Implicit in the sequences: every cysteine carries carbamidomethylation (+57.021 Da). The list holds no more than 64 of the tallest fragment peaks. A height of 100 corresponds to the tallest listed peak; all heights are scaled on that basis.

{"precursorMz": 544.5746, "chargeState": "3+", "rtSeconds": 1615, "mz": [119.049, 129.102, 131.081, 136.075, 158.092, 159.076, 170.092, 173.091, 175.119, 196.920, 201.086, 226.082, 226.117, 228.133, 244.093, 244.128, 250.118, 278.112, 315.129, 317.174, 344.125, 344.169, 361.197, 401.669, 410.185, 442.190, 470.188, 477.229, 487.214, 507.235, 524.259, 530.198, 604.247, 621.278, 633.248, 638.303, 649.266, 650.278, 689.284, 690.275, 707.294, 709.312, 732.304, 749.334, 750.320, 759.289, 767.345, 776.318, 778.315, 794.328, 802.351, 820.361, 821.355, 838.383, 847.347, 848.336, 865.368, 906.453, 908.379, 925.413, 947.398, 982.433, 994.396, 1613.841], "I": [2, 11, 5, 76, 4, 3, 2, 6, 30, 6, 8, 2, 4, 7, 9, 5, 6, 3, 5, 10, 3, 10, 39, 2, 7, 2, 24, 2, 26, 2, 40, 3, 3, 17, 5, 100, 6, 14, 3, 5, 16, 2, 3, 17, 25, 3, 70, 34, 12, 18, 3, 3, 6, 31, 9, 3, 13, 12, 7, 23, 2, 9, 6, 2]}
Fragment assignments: {"y1 +R": 175.119, "y2 +W": 361.197, "y3 +Y": 524.259, "y4 +N": 638.303, "y5 +E": 767.345, "y6 +A": 838.383, "y7 +S": 925.413, "y8 +G": 982.433, "b2 +KD": 244.128, "b4 +EN": 487.214, "b5 +Y": 650.278, "b6 +G": 707.294, "b7 +S": 794.328, "b8 +A": 865.368, "y1-NH3": 158.092, "y2-NH3": 344.169, "y3-NH3": 507.235, "y4-NH3": 621.278, "y5-H2O": 749.334, "y5-NH3": 750.320, "y6-NH3": 821.355, "y7-NH3": 908.379, "b2-H2O": 226.117, "b4-NH3": 470.188, "b5-NH3": 633.248, "b6-H2O": 689.284, "b6-NH3": 690.275, "b7-H2O": 776.318, "b8-H2O": 847.347, "b8-NH3": 848.336, "internal SA-CO": 131.081, "internal SA": 159.076, "internal AE-CO": 173.091, "internal AE": 201.086, "internal EN-H2O": 226.082, "internal EN": 244.093, "internal NY-CO": 250.118, "internal NY": 278.112, "internal AEN": 315.129, "imm. Y": 136.075}
Leading candidate: KDENYGSAENYWR
Probability correct: 0.99
Modifications: none
Molecular formula: C71H98N20O25
Precursor mass error: +0.5 ppm
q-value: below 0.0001
Protein's organism: Sordaria macrospora
Precursor neutral mass: 1630.702 Da
Stretches of unproven order: K1-D2, E3-N4

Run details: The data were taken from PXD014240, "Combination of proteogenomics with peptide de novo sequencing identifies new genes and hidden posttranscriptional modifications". Organism: Sordaria macrospora. Sample conditions: strain: R19027 (wild type); genotype: wild type; genome: PRJNA391581; material: mycelium; time: 7 days; medium: BMM liquid medium; method: trypsin digestion, pH 8. Proteolytic enzyme: trypsin.